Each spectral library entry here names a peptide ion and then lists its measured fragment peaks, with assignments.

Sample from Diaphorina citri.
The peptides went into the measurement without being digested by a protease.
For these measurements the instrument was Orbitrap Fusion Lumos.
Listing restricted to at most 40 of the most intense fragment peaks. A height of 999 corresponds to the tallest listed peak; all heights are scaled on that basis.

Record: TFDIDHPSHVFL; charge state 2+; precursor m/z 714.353
> 221.128 999 a2+
> 120.081 672 imm. F
> 525.735 666 b9++
> 1050.462 512 b9+
> 279.170 507 y2+
> 364.149 462 b3+
> 511.738 451
> 129.102 416
> 110.071 317 imm. H
> 249.123 277 b2+
> 729.316 230 b6+
> 575.269 224 b10++
> 699.384 199 y6+
> 1149.531 198 b10+
> 561.273 190
> 516.730 184 b9-H2O++
> 1179.581 177 y10+
> 421.219 167 int. PSHV
> 802.343 159
> 1032.452 141 b9-H2O+
> 901.411 140
> 1022.464 138 a9+
> 201.123 127
> 774.354 124
> 136.075 122
> 951.467 120 y8+
> 247.143 112 int. VF
> 219.149 110 int. VF-CO
> 836.444 103 y7+
> 116.071 103
> 913.398 102 b8+
> 701.317 95
> 502.730 94
> 1121.534 92 a10+
> 322.151 85 int. HPS
> 878.469 83
> 649.304 81
> 568.289 76 int. PSHVF
> 592.261 75 b5+
> 515.298 73 y4+
Reliability: 99%